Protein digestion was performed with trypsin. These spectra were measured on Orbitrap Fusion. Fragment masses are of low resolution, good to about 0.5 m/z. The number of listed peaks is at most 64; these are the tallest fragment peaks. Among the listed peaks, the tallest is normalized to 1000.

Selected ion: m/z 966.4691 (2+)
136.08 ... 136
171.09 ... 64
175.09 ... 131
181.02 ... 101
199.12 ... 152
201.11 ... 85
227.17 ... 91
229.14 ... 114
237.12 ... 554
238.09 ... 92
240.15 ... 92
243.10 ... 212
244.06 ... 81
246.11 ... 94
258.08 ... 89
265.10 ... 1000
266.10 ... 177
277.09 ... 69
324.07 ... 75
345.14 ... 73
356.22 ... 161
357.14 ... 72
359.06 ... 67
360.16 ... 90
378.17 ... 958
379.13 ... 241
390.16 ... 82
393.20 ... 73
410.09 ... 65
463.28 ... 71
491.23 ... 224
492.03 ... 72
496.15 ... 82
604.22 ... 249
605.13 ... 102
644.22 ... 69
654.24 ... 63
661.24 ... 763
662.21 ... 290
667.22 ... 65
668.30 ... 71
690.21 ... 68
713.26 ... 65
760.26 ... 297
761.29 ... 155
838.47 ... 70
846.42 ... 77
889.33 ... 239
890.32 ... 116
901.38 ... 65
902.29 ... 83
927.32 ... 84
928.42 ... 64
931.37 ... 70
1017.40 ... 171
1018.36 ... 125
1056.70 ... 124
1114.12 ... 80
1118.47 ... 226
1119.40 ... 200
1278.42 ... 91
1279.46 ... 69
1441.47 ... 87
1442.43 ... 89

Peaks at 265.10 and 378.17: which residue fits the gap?
Gap: 113.07 | Match: leucine or isoleucine (L/I) | Residue mass: 113.08

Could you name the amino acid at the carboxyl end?
Arginine, symbol R.

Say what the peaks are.
Y immonium (136.08), y1 (175.09), y2-17 (229.14), a2 (237.12), y2 (246.11), b2 (265.10), b3-18 (360.16), b3 (378.17), b3+i (379.13), y3 (393.20), a4 (463.28), b4 (491.23), b4+i (492.03), y5 (604.22), y5+i (605.13), y6-17 (644.22), b5 (654.24), y6 (661.24), y6+i (662.21), y7 (760.26), y7+i (761.29), y8 (889.33), y8+i (890.32), y9 (1017.40), y9+i (1018.36), y10 (1118.47), y10+i (1119.40), y11 (1278.42), y11+i (1279.46), y12 (1441.47), y12+i (1442.43)

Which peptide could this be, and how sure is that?
TYLIYC(+57.02)TQEVGPNFAR
Certainty: 0.99